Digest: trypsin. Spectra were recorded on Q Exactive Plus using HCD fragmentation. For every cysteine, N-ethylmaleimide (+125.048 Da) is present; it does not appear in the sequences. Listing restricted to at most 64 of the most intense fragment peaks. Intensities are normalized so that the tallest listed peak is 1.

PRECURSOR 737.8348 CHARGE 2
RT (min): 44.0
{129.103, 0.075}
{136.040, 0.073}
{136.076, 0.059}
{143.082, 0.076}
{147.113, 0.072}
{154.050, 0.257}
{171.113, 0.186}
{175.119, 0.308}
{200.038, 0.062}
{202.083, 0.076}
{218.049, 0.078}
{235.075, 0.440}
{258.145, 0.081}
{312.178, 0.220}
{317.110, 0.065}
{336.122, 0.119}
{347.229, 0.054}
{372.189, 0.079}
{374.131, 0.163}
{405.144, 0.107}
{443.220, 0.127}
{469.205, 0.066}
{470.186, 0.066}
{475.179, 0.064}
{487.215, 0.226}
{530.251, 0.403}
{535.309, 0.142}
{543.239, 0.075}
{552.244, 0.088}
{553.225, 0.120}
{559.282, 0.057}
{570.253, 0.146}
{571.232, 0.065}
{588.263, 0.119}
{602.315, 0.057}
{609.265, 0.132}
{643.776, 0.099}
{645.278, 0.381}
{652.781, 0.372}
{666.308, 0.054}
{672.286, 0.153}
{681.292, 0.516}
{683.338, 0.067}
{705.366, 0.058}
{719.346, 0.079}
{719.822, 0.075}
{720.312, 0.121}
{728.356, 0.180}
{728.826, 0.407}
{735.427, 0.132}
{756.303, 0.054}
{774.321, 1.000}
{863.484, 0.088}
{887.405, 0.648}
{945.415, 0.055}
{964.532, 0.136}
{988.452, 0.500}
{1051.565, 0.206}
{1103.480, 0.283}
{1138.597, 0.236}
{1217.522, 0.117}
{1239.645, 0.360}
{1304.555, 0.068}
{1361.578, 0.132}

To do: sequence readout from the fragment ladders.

The precursor, m/z 737.8348 with charge state 2+, has neutral mass 1473.655 Da.

y fragments, read from the C-terminus, starting with one water and one proton (19.018):
y1 175.119: +156.101 = R
y2 312.178: +137.059 = H
y3 443.220: +131.042 = M
y4 530.251: +87.031 = S
y5 645.278: +115.027 = D
y6 774.321: +129.043 = E
y7 887.405: +113.084 = L/I
y8 988.452: +101.047 = T
y9 1103.480: +115.028 = D
y10 1217.522: +114.042 = N
y11 1304.555: +87.033 = S
y12 1361.578: +57.023 = G
From the final y ion to the whole peptide (MH+): 113.08 = L/I

b-ion series, N-terminus onward, starting at 1.007 (a proton):
b2 171.113: +170.106 = a gap that could be A + V, or G + L/I
b3 258.145: +87.032 = S
b4 372.189: +114.044 = N
b5 487.215: +115.026 = D
b6 588.263: +101.048 = T
b? 945.415: +357.152 = a stretch of undetermined residues

Result: IGSNDTIEDSMHR, 1473.652 Da (calculated). The ladders do not distinguish L from I.

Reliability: 99%
Labelled peaks:
b2 171.113
y1 175.119
internal SN 202.083
b3 258.145
y2 312.178
internal SND 317.110
b4 372.189
internal GSND 374.131
y3 443.220
b5-H2O 469.205
b5-NH3 470.186
b5 487.215
y4 530.251
y9-H2O^2 543.239
y9^2 552.244
b6-H2O 570.253
b6-NH3 571.232
b6 588.263
y10^2 609.265
y11-H2O^2 643.776
y5 645.278
y11^2 652.781
y12-H2O^2 672.286
y12^2 681.292
b7-H2O 683.338
precursor-H2O^2 728.826
y6 774.321
y7 887.405
b9 945.415
y8 988.452
y9 1103.480
y10 1217.522
y11 1304.555
y12 1361.578